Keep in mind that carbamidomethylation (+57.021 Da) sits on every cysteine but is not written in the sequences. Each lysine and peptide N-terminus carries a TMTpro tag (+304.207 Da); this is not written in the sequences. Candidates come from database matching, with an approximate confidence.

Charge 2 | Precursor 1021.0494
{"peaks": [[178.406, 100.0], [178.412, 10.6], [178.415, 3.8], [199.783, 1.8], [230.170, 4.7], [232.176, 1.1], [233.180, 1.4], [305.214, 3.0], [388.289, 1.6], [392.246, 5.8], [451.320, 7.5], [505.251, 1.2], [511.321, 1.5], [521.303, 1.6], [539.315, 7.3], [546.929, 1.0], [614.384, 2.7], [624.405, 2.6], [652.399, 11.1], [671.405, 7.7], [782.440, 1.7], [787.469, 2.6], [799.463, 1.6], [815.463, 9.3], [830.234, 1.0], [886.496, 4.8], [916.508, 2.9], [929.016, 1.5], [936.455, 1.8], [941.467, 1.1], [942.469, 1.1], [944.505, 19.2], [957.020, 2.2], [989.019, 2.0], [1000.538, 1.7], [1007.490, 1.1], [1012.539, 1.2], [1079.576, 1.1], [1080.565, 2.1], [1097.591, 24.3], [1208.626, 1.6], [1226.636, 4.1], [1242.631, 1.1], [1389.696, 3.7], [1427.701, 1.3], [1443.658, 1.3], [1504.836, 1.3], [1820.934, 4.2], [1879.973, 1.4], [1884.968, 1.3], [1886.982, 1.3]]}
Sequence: SFLYEPNSQGYK - 99%
Mods: only the fixed ones | Chemical formula: C82[13C]14H143N17[15N]4O27 | Mass error: +1.4 ppm | Matched intensity: 47% | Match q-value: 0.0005 | Specificity: one end was not made by the enzyme
Ions assigned: y1 at 451.320, y2 at 614.384, y3 at 671.405, y4 at 799.463, y5 at 886.496, y6 at 1000.538, y7 at 1097.591, y8 at 1226.636, y9 at 1389.696, b1 at 392.246, b2 at 539.315, b3 at 652.399, b4 at 815.463, b5 at 944.505, b8 at 1242.631, b10 at 1427.701, y4-NH3 at 782.440, y7-H2O at 1079.576, y7-NH3 at 1080.565, y8-H2O at 1208.626, b2-H2O at 521.303, a2 at 511.321, a3 at 624.405, a4 at 787.469, a5 at 916.508, precursor-NH3++ at 1012.539, tag ion at 305.214

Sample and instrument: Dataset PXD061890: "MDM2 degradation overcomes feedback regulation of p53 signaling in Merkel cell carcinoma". The specimen is from Homo sapiens. Digest: trypsin. Tandem mass spectra were obtained on Orbitrap Fusion Lumos by means of HCD fragmentation.